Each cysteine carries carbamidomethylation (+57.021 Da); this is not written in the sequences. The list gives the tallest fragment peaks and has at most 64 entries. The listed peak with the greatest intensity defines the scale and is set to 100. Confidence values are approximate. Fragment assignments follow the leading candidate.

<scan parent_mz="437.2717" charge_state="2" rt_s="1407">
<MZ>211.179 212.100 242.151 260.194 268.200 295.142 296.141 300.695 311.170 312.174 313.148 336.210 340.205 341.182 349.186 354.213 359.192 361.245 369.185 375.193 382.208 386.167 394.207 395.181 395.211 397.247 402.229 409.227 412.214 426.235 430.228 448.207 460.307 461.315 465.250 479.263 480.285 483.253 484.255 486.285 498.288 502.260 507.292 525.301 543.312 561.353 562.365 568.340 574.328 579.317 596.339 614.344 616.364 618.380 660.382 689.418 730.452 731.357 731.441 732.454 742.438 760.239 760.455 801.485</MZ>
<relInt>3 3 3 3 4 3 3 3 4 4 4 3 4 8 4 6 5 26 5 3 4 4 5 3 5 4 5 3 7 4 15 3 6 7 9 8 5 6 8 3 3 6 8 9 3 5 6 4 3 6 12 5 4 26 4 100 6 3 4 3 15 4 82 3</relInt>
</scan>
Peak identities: 260.194 -> y2 +IK, 361.245 -> y3 +T, 460.307 -> y4 +V, 561.353 -> y5 +T, 618.380 -> y6 +G, 689.418 -> y7 +A, 760.455 -> y8 +A, 614.344 -> b7, 300.695 -> y6-H2O(2+), 336.210 -> y7-H2O(2+), 742.438 -> y8-H2O, 596.339 -> b7-H2O, 359.192 -> internal-GTVT
Putative IDs:
- IAAGTVTIK, 99%
Modified residues: none | Theoretical neutral mass: 872.5331 Da | Error: -4.9 ppm | Intensity explained: 54% | Backbone bonds with an ion: 7 of 8 | Protein's organism: Caulobacter vibrioides | Cleavage: one end was not made by the enzyme | Residues the ladder does not order: I8-K9

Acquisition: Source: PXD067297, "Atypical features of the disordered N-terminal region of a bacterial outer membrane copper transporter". Species of origin: Caulobacter vibrioides NA1000. Sample conditions: strain: NA1000; medium: PYE. Protease for the digest: trypsin. Spectrometer: timsTOF Pro.